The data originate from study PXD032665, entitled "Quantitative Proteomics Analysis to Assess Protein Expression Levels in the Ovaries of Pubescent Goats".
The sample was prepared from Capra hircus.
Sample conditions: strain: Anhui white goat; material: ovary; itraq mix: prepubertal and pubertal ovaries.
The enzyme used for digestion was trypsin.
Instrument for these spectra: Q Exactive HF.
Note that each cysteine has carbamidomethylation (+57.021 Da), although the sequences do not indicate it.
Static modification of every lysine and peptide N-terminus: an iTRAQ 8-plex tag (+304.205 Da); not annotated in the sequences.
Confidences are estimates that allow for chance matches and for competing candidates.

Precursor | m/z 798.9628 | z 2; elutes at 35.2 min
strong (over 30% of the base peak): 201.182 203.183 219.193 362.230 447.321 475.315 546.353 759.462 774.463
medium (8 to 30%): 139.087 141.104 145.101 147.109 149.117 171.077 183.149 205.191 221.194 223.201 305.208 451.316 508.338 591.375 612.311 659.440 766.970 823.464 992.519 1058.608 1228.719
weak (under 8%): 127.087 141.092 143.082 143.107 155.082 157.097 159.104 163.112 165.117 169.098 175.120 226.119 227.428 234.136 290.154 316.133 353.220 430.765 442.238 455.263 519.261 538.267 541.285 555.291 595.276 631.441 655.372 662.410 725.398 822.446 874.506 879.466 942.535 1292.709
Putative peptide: GIALDPAM(ox)GK
Confidence in the match: very high, 99%
Modified residues: oxidation on M8 | Precursor mass error: -3.5 ppm | Bond coverage: 8 of 9 | Residues whose order the peaks leave open: P6-A7
Annotation:
y1: 451.316
y2: 508.338
y3: 655.372
y5: 823.464
b1: 362.230
b2: 475.315
b3: 546.353
b4: 659.440
b5: 774.463
y3-CH4SO: 591.375
y4-CH4SO: 662.410
y5-CH4SO: 759.462
y8-CH4SO: 1058.608
a2: 447.321
a4: 631.441
int(PAM(ox)): 316.133